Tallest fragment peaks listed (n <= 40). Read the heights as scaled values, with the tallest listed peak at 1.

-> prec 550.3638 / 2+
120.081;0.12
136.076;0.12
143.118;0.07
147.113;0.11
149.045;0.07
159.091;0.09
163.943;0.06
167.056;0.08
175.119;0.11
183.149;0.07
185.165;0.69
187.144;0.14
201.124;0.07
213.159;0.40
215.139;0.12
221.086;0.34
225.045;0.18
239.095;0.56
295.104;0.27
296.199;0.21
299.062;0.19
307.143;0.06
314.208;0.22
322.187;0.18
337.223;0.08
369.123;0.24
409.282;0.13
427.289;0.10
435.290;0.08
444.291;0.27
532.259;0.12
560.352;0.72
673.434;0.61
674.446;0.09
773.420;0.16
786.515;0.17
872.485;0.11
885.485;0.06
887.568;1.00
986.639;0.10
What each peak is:
147.113  y1+
185.165  a2+
187.144  TL-CO internal
201.124  VT internal
213.159  b2+
215.139  TL internal
296.199  b3-H2O+
314.208  b3+
337.223  y6++
409.282  b4-H2O+
427.289  b4+
435.290  y8-H2O++
444.291  y8++
560.352  y5+
673.434  y6+
786.515  y7+
887.568  y8+
986.639  y9+
Ranked matches:
- IVTLLGSLRK, near certain
PTMs: none | Share of listed intensity explained: 61% | Bond coverage: 6 of 9 | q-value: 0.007

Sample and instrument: Digested with trypsin. Fragmentation by HCD; spectra measured on LTQ Orbitrap Elite.